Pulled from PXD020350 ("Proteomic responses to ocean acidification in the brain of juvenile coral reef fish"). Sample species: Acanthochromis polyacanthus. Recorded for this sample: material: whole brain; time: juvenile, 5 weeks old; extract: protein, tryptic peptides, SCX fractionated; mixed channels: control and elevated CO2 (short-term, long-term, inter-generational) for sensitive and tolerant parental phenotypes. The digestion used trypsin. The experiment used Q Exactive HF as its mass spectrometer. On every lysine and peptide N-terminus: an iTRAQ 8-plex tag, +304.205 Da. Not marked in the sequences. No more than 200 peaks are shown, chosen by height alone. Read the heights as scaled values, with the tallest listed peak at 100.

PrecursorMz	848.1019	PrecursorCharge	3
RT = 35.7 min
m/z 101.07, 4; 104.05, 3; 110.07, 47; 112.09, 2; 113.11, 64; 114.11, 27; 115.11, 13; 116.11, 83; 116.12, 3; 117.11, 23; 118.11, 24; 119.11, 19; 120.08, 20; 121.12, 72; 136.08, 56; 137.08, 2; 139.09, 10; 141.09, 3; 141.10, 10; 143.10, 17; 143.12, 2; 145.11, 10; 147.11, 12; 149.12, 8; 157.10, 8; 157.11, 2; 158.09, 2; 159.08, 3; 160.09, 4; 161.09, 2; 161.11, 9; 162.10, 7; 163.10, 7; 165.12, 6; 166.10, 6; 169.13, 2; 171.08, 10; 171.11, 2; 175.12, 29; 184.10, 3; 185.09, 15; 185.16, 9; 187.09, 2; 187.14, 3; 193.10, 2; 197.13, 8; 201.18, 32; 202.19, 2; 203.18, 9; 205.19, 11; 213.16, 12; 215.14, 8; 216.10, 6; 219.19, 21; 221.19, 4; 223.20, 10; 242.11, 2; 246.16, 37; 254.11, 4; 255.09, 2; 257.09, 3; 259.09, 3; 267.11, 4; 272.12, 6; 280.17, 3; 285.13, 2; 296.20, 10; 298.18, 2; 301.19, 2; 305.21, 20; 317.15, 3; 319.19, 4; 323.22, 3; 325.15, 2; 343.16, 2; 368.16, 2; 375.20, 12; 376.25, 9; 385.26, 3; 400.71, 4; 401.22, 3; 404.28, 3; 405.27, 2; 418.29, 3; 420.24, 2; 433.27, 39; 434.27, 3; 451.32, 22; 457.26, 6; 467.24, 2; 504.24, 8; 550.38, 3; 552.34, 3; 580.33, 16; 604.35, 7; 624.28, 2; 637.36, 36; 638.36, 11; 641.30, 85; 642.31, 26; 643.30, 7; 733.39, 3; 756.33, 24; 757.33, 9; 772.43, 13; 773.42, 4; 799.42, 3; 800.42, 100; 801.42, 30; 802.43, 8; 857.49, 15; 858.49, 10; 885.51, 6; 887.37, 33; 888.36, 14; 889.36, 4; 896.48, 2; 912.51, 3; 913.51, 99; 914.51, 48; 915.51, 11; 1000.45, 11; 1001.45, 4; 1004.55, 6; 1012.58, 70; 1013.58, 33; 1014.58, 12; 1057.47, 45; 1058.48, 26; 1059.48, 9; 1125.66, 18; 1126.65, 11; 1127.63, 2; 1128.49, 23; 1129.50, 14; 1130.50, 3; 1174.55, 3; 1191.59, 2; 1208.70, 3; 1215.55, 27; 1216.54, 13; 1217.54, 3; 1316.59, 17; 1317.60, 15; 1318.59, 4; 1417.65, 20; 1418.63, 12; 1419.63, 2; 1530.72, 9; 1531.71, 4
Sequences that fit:
- QFGYIVLTTSAGIMDHEEAR [99%]
PTMs: only the fixed ones
Calculated monoisotopic mass: 2541.2840 Da
Matched intensity: 75%
Bond coverage: 18 of 19
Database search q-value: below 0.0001
Protein: Small ribosomal subunit protein uS8 (A0A3Q1GHA9)
Protein positions: 98-117
Precursor neutral mass: 2541.284 Da
Annotation: Q immonium at 101.07, M immonium at 104.05, H immonium at 110.07, R-NH3 immonium at 112.09, reporter at 113.11, reporter at 114.11, reporter at 115.11, reporter at 116.11, reporter at 116.12, reporter at 117.11, reporter at 118.11, reporter at 119.11, reporter at 121.12, Y immonium at 136.08, Y immonium M+1 at 137.08, int GI-CO at 143.12, y(1)-H2O at 157.11, y(1)-NH3 at 158.09, int SA at 159.08, int GI at 171.11, y(1) at 175.12, int IV-CO at 185.16, int LT-CO at 187.14, int LT-H2O at 197.13, int IV at 213.16, int LT at 215.14, int SAG at 216.10, y(2) at 246.16, int EE at 259.09, int HE at 267.11, cleaved tag at 305.21, int FGY at 368.16, y(3) at 375.20, a(1) at 405.27, b(1) at 433.27, b(1) M+1 at 434.27, y(4) at 504.24, a(2) at 552.34, b(2) at 580.33, y(5)-NH3 at 624.28, b(3) at 637.36, b(3) M+1 at 638.36, y(5) at 641.30, y(5) M+1 at 642.31, y(5) M+2 at 643.30, y(6) at 756.33, y(6) M+1 at 757.33, a(4) at 772.43, b(4) at 800.42, b(4) M+1 at 801.42, b(4) M+2 at 802.43, a(5) at 885.51, y(7) at 887.37, b(5)-NH3 at 896.48, b(5) at 913.51, b(5) M+1 at 914.51, b(5) M+2 at 915.51, y(8) at 1000.45, y(8) M+1 at 1001.45, b(6) at 1012.58, b(6) M+1 at 1013.58, b(6) M+2 at 1014.58, y(9) at 1057.47, y(9) M+1 at 1058.48, y(9) M+2 at 1059.48, b(7) at 1125.66, b(8)-H2O at 1208.70, y(11) at 1215.55, y(11) M+1 at 1216.54, y(11) M+2 at 1217.54, y(12) at 1316.59, y(12) M+1 at 1317.60, y(13) at 1417.65, y(14) at 1530.72, y(14) M+1 at 1531.71